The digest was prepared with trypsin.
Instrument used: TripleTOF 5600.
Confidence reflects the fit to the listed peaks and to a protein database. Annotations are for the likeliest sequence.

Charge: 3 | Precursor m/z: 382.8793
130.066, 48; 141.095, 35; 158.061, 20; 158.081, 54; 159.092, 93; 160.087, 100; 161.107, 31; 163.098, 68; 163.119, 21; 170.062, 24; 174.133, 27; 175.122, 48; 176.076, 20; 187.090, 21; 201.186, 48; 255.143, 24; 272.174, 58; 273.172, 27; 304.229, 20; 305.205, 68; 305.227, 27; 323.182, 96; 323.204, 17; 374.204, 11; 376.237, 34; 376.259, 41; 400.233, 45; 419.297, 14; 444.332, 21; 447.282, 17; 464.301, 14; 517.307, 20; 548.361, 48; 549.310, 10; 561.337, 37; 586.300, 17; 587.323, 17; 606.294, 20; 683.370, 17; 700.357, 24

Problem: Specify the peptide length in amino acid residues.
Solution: Peptide length = 7 residues.

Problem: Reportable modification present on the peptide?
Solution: Affirmative: an iTRAQ 8-plex tag on the N-terminus.

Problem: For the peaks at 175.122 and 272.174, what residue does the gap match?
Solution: Measured gap 97.052 versus residue mass 97.053: a match to proline (P).

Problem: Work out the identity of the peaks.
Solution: 175.122 y1, 272.174 y2, 400.233 y3, 586.300 y4, 700.357 y5, 376.259 b1, 447.282 b2, 561.337 b3, 255.143 y2-NH3, 419.297 a2, 159.092 imm. W

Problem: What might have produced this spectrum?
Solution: [iTRAQ8plex]-AANWQPR
Certainty: near certain
Could also be: none

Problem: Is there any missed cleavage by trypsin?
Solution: None.

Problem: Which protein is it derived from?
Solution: Interferon induced protein with tetratricopeptide repeats 1 (IFIT1, A0ABI7WC01), residues 319 to 325.